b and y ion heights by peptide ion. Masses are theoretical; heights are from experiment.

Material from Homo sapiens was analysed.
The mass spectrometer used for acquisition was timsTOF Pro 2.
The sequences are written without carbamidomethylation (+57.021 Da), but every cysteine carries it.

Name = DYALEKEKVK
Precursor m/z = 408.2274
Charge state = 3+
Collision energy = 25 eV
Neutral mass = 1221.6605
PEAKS
  246.181 447 "y2"
  279.098 255 "b2"
  316.211 381 "y5 2+"
  437.274 310 "y7 2+"
  472.792 999 "y8 2+"
  503.319 357 "y4"
  554.324 458 "y9 2+"
  631.414 349 "y5"
  760.456 189 "y6"
  873.540 214 "y7"

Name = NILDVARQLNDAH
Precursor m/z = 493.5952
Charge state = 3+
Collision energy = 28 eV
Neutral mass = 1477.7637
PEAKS
  341.218 375 "b3"
  342.141 568 "y3"
  456.184 105 "y4"
  512.270 649 "y9 2+"
  569.268 314 "y5"
  569.784 266 "y10 2+"
  626.326 999 "y11 2+"
  626.351 564 "b6"
  626.836 781 "b11 2+"
  682.868 419 "y12 2+"
  853.427 238 "y7"
  924.465 503 "y8"
  1023.595 278 "b9"

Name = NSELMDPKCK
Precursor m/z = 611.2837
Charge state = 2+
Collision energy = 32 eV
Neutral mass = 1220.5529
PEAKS
  307.143 999 "y2"
  444.209 896 "b4"
  532.291 632 "y4"
  575.249 639 "b5"
  690.276 646 "b6"
  778.359 309 "y6"
  891.443 389 "y7"
  1020.485 441 "y8"
  1107.517 66 "y9"

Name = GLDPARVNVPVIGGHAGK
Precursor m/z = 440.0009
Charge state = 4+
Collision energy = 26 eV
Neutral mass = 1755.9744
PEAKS
  286.140 396 "b3"
  412.225 396 "b8 2+"
  412.230 730 "y4"
  469.252 424 "y5"
  526.273 698 "y6"
  610.331 533 "b6"
  639.357 999 "y7"
  687.902 565 "y14 2+"
  738.426 273 "y8"
  823.442 184 "b8"
  835.478 622 "y9"
  922.510 264 "b9"

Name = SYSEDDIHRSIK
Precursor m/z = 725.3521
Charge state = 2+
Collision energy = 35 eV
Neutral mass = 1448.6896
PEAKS
  338.135 803 "b3"
  347.229 999 "y3"
  467.177 571 "b4"
  503.330 687 "y4"
  582.204 901 "b5"
  697.231 384 "b6"
  753.473 553 "y6"
  810.315 830 "b7"
  868.500 357 "y7"
  947.374 731 "b8"
  983.527 571 "y8"
  1103.475 544 "b9"
  1199.601 214 "y10"

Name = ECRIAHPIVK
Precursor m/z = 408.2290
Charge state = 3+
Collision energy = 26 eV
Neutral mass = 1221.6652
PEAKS
  228.663 590 "y4 2+"
  246.181 514 "y2"
  359.265 461 "y3"
  432.711 152 "b7 2+"
  446.182 473 "b3"
  456.318 350 "y4"
  489.253 999 "b8 2+"
  559.266 759 "b4"
  593.377 421 "y5"
  630.303 538 "b5"
  767.362 795 "b6"
  977.499 158 "b8"

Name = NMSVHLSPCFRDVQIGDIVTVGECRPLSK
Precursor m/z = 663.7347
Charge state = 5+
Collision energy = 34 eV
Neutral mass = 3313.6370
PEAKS
  246.091 253 "b2"
  347.229 218 "y3"
  385.187 385 "b7 2+"
  432.191 117 "b4"
  444.282 232 "y4"
  473.742 633 "y8 2+"
  523.277 741 "y9 2+"
  569.250 249 "b5"
  573.800 647 "y10 2+"
  587.263 305 "b10 2+"
  600.383 270 "y5"
  623.335 361 "y11 2+"
  665.313 272 "b11 2+"
  679.877 192 "y12 2+"
  682.334 178 "b6"
  722.827 267 "b12 2+"
  737.390 131 "y13 2+"
  760.413 335 "y6"
  765.901 455 "y14 2+"
  769.366 382 "b7"
  772.361 312 "b13 2+"
  822.443 253 "y15 2+"
  836.390 999 "b14 2+"
  886.472 176 "y16 2+"
  889.456 289 "y7"
  892.932 227 "b15 2+"
  921.443 270 "b16 2+"
  946.477 668 "y8"
  978.956 263 "b17 2+"
  1045.546 227 "y9"
  1085.033 166 "b19 2+"
  1146.594 284 "y10"
  1245.662 152 "y11"
  1273.646 101 "y22 2+"
  1317.162 148 "y23 2+"

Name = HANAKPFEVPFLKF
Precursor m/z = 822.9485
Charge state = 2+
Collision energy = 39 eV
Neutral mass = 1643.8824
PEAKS
  209.103 999 "b2"
  294.181 593 "y2"
  394.183 248 "b4"
  407.265 412 "y3"
  522.278 745 "b5"
  554.334 542 "y4"
  619.331 237 "b6"
  651.386 626 "y5"
  750.455 587 "y6"
  766.399 446 "b7"
  879.497 429 "y7"
  895.442 51 "b8"
  994.510 570 "b9"
  1091.563 350 "b10"
  1123.619 333 "y9"
  1238.632 350 "b11"
  1251.714 282 "y10"
  1351.716 305 "b12"
  1436.794 406 "y12"

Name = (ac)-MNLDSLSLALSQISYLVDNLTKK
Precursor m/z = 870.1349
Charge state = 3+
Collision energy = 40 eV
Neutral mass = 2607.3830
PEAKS
  288.101 693 "b2"
  603.244 500 "b5"
  711.404 393 "y12 2+"
  803.360 300 "b7"
  846.980 999 "y15 2+"
  903.522 631 "y16 2+"
  916.444 56 "b8"
  947.038 599 "y17 2+"
  987.482 250 "b9"
  1047.096 531 "y19 2+"
  1104.610 368 "y20 2+"
  1180.657 237 "y10"